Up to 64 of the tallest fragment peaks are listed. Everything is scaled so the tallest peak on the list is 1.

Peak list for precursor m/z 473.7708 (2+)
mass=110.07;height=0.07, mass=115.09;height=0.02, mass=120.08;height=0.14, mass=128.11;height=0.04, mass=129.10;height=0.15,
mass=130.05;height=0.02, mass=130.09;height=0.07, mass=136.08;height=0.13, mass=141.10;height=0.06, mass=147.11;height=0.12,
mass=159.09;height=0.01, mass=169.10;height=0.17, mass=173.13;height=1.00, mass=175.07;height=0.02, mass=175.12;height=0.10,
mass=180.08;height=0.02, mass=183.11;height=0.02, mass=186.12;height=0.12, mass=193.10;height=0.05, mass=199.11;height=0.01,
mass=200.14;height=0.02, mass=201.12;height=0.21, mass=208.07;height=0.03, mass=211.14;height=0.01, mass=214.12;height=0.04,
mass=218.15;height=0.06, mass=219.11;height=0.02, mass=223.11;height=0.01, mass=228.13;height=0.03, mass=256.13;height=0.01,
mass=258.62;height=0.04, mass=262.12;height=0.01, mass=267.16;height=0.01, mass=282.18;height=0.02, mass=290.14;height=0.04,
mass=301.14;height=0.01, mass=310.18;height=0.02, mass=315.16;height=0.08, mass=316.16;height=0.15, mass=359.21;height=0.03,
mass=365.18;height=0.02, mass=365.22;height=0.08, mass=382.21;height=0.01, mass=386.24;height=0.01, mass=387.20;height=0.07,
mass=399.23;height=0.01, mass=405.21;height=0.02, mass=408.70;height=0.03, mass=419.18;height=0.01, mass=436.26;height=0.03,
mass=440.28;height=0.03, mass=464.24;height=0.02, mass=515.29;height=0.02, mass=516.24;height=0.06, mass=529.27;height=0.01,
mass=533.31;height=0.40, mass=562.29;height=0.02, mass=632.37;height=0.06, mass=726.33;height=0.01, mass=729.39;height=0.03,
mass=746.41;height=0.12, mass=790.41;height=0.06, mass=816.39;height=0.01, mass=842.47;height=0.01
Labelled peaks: 147.11: y(1) +K, 218.15: y(2) +A, 365.22: y(3) +F, 436.26: y(4) +A, 533.31: y(5) +P, 267.16: y(5) 2+, 632.37: y(6) +V, 746.41: y(7) +N, 201.12: b(2) +SI, 315.16: b(3) +N, 729.39: b(7), 129.10: y(1)-H2O, 130.09: y(1)-NH3, 200.14: y(2)-H2O, 842.47: y(8)-NH3, 183.11: b(2)-H2O, 173.13: a(2), 141.10: int PA-CO, 169.10: int PA, 186.12: int NV-CO, 214.12: int NV, 219.11: int AF, 228.13: int IN, 316.16: int PAF, 382.21: int NVPA, 387.20: int PAFA, 120.08: imm(F)
Rank 1: SINVPAFAK - 99%
Modified residues: none | Molecular formula: C44H71N11O12 | Theoretical neutral mass: 945.5284 Da | Bond coverage: 7 of 8 | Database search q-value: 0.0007 | Measured neutral mass: 945.527 Da | Order taken from the database: S1-I2

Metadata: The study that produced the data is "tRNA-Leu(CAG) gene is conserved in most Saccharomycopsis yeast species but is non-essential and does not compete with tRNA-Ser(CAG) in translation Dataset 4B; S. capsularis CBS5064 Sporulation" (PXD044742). The sample was obtained from Saccharomycopsis capsularis. Experimental condition: strain: CBS 5064; material: cells; treatment: sporulation conditions; medium: YM agar; time: 24 days at 25 °C. Protease: trypsin. Instrument = Q Exactive; fragmentation = HCD.